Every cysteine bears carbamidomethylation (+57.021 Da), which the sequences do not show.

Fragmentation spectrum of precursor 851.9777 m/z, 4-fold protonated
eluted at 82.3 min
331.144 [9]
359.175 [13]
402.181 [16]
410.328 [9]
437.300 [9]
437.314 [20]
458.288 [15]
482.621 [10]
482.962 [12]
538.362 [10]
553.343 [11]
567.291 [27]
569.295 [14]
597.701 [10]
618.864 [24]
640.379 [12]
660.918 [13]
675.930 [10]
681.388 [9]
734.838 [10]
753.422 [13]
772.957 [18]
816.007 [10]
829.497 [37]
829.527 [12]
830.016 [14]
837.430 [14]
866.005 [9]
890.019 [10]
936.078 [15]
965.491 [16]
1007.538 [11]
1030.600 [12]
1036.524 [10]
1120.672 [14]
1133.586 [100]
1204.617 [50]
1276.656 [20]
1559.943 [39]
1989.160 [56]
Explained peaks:
y8 965.491
y9 1036.524
y10 1133.586
y10(2+) 567.291
y11 1204.617
b17(2+) 936.078
b14-NH3(2+) 772.957
internal-MQA 331.144
internal-VMQ 359.175
internal-MQAA 402.181
internal-PLIL 437.314
internal-PLILT 538.362
Best match: NVPLILTPLTKEEIPLVMQAAPADVYAQIEK [0.60]

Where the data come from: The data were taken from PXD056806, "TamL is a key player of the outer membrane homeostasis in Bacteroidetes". Sample: Flavobacterium johnsoniae. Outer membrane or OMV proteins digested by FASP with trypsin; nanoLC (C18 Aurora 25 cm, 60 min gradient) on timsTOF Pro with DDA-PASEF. Experimental condition: medium: CYE medium. The sample was digested using trypsin. The experiment used timsTOF Pro as its mass spectrometer.